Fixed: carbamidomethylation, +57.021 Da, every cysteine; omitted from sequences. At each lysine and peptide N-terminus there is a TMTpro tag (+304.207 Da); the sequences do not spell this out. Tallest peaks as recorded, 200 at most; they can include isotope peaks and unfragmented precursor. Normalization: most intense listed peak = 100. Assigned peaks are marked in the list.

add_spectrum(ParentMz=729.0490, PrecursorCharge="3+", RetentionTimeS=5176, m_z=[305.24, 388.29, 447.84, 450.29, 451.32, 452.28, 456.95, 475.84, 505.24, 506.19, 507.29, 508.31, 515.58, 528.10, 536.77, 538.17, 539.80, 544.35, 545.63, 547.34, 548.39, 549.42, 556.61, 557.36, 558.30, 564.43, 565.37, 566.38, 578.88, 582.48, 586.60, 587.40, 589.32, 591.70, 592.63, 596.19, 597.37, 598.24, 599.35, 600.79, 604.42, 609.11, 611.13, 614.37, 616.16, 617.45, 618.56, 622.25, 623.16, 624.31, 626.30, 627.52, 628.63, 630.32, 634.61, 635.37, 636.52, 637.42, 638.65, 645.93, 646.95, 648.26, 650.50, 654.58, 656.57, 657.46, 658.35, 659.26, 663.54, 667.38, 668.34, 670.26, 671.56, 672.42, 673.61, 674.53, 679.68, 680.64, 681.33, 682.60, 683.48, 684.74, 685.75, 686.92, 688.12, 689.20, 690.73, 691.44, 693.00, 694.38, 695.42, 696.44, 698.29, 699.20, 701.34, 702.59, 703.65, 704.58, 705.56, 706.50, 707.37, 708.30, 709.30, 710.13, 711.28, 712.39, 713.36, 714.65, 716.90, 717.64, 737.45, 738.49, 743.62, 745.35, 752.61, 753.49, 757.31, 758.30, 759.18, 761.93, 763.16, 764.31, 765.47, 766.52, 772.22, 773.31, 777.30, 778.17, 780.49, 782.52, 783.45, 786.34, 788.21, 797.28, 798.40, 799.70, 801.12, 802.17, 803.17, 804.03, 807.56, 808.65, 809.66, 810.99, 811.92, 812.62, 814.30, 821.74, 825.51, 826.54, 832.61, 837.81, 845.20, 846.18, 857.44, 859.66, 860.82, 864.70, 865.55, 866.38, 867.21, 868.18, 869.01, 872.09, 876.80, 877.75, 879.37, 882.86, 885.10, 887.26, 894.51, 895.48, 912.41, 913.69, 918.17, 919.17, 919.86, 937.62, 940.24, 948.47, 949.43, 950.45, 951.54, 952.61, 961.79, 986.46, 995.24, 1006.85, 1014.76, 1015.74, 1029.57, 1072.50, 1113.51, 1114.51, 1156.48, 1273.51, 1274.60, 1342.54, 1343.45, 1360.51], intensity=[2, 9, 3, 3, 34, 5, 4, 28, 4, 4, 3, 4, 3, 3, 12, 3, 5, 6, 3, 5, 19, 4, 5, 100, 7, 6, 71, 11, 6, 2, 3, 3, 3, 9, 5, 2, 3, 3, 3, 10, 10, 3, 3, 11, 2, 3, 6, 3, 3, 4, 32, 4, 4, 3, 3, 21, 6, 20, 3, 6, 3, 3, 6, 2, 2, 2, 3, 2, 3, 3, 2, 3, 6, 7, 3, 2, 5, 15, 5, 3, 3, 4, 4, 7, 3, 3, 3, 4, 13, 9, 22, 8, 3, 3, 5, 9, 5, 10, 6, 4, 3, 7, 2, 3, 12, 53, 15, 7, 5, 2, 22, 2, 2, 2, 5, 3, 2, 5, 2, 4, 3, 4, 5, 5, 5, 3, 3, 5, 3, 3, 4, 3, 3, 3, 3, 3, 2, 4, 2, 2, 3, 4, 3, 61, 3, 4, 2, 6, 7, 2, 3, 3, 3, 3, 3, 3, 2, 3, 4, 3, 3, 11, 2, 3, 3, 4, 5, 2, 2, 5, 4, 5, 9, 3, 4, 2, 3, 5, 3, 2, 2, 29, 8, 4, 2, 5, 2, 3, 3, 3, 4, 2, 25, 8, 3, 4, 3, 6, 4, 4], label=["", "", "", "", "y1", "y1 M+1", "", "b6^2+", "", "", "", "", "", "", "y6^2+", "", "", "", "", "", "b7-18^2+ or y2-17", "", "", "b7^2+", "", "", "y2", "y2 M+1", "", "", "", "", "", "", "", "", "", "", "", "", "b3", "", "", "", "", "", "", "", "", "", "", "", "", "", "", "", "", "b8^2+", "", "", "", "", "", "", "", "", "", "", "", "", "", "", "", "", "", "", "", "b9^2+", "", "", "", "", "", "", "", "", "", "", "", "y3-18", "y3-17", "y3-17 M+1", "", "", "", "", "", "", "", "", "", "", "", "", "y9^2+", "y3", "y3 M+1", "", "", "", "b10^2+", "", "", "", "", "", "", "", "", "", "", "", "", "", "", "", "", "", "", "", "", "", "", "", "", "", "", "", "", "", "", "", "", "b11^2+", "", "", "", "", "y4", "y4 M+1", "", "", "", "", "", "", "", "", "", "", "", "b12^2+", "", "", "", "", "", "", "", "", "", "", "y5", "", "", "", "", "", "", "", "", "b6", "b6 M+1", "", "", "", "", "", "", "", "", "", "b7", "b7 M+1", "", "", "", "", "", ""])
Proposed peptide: SLVCDAYCSLFNK
Certainty: high, 99%
Theoretical neutral mass: 2184.1204 Da; Precursor error: +2.2 ppm; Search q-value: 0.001; Protein: Probable proline--tRNA ligase, mitochondrial (PARS2, Q7L3T8); Species: Homo sapiens; Residues the ladder does not order: S1-V3, D5-A6

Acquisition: The sample was sourced from Homo sapiens. Recorded for this sample: material: retina (macular punch inferior to fovea); mixed in multiplex: post-mortem interval 12 h and 18 h, 7 donors; fraction: high pH fraction 35% acetonitrile. Protease used: trypsin. Tandem mass spectra were obtained on Orbitrap Eclipse by means of CID fragmentation. Fragment masses are of low resolution, good to about 0.5 m/z.